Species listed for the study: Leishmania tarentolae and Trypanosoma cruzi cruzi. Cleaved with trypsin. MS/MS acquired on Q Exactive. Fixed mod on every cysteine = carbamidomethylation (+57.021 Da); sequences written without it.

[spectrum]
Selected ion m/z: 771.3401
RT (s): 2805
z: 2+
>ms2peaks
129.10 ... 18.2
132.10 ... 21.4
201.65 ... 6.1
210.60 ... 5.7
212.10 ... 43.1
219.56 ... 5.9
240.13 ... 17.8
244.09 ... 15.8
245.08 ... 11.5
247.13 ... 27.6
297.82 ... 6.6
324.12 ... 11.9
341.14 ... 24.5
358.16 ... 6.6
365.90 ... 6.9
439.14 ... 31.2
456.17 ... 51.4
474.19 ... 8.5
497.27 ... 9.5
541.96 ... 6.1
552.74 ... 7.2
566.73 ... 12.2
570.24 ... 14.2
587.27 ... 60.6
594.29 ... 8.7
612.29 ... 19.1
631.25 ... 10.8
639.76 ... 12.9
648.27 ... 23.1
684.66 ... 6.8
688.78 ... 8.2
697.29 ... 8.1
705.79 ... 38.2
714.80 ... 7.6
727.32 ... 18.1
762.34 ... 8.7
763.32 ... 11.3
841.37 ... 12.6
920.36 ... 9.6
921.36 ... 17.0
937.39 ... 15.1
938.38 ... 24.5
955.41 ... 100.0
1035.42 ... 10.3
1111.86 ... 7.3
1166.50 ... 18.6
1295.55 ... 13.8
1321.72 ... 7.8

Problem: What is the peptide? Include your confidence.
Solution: (-17.03)-QKKEDDNNPNEDL - 99%

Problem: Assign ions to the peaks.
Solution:
y1: 132.10
y2: 247.13
y5: 587.27
b2: 240.13
b4: 497.27
b5: 612.29
b6: 727.32
b7: 841.37
b8: 955.41
b10: 1166.50
b11: 1295.55
b11++: 648.27
b12++: 705.79
y3-H2O: 358.16
y5-NH3: 570.24
b5-H2O: 594.29
b8-H2O: 937.39
b8-NH3: 938.38
b9-NH3: 1035.42
b11-NH3++: 639.76
b12-NH3++: 697.29
p-H2O++: 762.34
int NP: 212.10
int NE: 244.09
int ED: 245.08
int PNE: 341.14
int PNED: 456.17